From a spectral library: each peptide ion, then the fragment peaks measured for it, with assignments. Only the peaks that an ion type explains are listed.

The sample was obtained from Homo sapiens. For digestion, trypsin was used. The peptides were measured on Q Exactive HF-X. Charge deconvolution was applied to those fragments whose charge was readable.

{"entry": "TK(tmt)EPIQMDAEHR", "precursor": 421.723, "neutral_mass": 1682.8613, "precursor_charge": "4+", "mz": [101.071, 102.055, 104.053, 110.072, 112.087, 156.593, 157.109, 158.093, 175.120, 230.171, 294.169, 295.152, 312.179, 339.204, 431.320, 434.691, 441.222, 459.314, 512.259, 560.362, 588.357, 610.259, 627.286, 758.328, 869.361, 886.388, 999.471], "intensity": [10, 29, 4, 33, 6, 2, 2, 5, 40, 100, 2, 3, 33, 7, 5, 3, 8, 47, 26, 6, 12, 2, 22, 18, 22, 6, 3], "ann": ["Imm-Q", "Imm-E", "Imm-M", "Imm-H", "Imm-R-NH3", "y2++", "y1-H2O+", "y1-NH3+", "y1+", "whole tag", "y2-H2O+", "y2-NH3+", "y2+", "int(PIQ)", "a2+", "y7-H2O++", "y3+", "b2+", "y4+", "a3+", "b3+", "y5-NH3+", "y5+", "y6+", "y7-NH3+", "y7+", "y8+"]}
Chance of being right: 99%